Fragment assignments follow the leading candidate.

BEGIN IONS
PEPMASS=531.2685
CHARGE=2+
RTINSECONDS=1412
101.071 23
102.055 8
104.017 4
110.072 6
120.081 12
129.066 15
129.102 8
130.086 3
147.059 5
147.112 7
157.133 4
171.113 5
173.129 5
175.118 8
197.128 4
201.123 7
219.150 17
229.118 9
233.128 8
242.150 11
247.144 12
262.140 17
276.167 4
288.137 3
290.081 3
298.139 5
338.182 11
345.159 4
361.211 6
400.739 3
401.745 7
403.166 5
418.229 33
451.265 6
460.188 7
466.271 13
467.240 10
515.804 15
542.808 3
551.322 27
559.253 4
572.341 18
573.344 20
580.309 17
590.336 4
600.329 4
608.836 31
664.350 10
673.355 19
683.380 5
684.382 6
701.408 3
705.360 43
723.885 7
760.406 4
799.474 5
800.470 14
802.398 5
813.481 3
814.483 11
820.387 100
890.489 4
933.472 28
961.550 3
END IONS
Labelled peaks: 101.071 [a2] | 129.066 [b2] | 129.102 [y1-H2O] | 130.086 [y1-NH3] | 147.112 [y1] | 171.113 [int LG] | 201.123 [int LD-CO] | 229.118 [int LD] | 242.150 [b3] | 262.140 [y2] | 288.137 [int C(+71.04)L] | 290.081 [int DC(+71.04)] | 345.159 [int C(+71.04)LG] | 361.211 [y3] | 403.166 [int LDC(+71.04)] | 418.229 [y4] | 460.188 [int DC(+71.04)LG] | 467.240 [y8++] | 705.360 [y6] | 820.387 [y7] | 933.472 [y8]
Call: GALDC(+71.04)LGVDK
Est. probability: 70%
Runners-up: something else [30%]

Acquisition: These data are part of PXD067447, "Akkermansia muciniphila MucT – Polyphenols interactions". The sample was obtained from Akkermansia muciniphila ATCC BAA-835. Experimental condition: strain: MucT (ATCC BAA-835); material: cells; medium: basal medium; treatment: vehicle control; time: 21 h. Digestion enzyme: trypsin. MS/MS on Orbitrap Exploris 480, fragmentation by HCD.